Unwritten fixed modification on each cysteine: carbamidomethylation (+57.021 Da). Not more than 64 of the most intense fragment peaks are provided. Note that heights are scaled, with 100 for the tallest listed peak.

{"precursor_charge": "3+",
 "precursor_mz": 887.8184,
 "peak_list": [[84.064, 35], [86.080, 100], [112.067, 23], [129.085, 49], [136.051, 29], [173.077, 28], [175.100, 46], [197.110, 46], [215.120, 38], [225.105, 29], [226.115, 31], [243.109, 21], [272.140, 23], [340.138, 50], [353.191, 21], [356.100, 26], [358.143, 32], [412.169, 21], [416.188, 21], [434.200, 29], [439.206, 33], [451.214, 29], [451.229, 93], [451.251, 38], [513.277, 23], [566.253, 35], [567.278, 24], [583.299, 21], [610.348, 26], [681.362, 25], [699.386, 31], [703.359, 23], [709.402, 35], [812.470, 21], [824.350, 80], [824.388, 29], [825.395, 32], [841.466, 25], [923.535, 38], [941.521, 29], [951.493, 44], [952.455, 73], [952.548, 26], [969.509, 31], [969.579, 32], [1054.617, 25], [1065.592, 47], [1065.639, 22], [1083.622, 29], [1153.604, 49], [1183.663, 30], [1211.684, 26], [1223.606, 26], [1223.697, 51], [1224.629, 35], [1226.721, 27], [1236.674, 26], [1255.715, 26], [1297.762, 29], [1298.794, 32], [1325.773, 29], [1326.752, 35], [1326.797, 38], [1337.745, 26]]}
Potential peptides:
- ELDVVREQLTAAIASLKEEDFER [90%]
Mods: none; Calculated mass: 2660.3657 Da; Mass error: +25.4 ppm; Matched intensity: 24%; Cleavages seen: 8 of 22; Protein: Uncharacterized protein YuaE (yuaE, O32078); Protein positions: 100-122; Species: Bacillus subtilis; Order not shown by the fragments: E1-E7, L9-T10, A11-I13, A14-L16, F21-R23
Explained peaks:
ion	m/z
y3	451.229
y3^2+	226.115
y4	566.253
y6	824.350
y7	952.455
y10	1223.606
b7	841.466
b8	969.509
b10	1183.663
y3-17	434.200
b8-18	951.493
b11-18	1236.674

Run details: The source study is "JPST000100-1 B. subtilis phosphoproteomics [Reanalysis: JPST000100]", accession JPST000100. Sample from Bacillus subtilis. The sample: extract: phosphopeptide enrichment. The proteins had been digested by trypsin. Tandem mass spectra were obtained on TripleTOF 5600.